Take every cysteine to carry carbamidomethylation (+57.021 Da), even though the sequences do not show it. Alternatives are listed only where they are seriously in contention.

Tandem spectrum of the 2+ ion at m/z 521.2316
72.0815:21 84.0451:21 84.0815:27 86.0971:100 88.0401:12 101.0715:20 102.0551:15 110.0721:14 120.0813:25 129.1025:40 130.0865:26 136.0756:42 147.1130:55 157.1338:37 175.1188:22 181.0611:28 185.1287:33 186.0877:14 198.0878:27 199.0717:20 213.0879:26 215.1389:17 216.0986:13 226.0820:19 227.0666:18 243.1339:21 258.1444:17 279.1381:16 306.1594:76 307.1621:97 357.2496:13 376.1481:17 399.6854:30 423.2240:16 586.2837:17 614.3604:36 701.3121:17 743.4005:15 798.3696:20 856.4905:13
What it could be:
1. QDPDYFEK, 99%
Matched intensity: 42%
Backbone bonds with an ion: 5 of 7
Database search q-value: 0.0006
Protein match: Small ribosomal subunit protein uS15m (mrps-15, Q9NAP9)
Protein positions: 34-41
Observed mass: 1040.449 Da
Order not fixed by the main ion series: Q1-D2, F6-E7
Fragment annotation: imm. E-H2O (84.05) | imm. K-NH3 (84.08) | imm. D (88.04) | a1 (101.07) | imm. E (102.06) | imm. F (120.08) | y1-H2O (129.10) | y1-NH3 (130.09) | imm. Y (136.08) | y1 (147.11) | a2 (216.10) | b2-H2O (226.08) | b2-NH3 (227.07) | y2-H2O (258.14) | internal-PDY (376.15) | y6^2 (399.69) | y3 (423.22) | y4 (586.28) | y5 (701.31) | y6 (798.37)

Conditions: The study covers Caenorhabditis elegans and Homo sapiens. The protease used was trypsin. Spectra were recorded on Q Exactive HF using HCD fragmentation.